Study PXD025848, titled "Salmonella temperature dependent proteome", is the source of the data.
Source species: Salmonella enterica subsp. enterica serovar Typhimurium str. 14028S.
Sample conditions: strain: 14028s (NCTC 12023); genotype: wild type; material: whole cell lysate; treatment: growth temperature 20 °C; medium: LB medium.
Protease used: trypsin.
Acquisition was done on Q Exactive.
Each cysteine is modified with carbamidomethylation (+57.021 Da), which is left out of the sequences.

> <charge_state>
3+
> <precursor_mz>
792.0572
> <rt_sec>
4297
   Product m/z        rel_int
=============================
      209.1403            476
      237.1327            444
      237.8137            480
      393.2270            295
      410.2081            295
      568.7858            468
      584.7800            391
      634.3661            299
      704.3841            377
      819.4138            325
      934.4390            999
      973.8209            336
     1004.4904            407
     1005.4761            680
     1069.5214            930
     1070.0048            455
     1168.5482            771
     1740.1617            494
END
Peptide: HVGVLQGSTQEAYANDNWRTK (90%)
Mods: none
Chemical formula: C102H156N32O34
Theoretical neutral mass: 2373.1462 Da
Error: +1.5 ppm
Measured neutral mass: 2373.150 Da
Peak labels: [(209.1403, "a2"), (237.1327, "b2"), (393.2270, "b4"), (410.2081, "y6^2+"), (568.7858, "b11^2+"), (634.3661, "b6"), (704.3841, "y5"), (819.4138, "y6"), (1004.4904, "y8"), (1069.5214, "y19^2+")]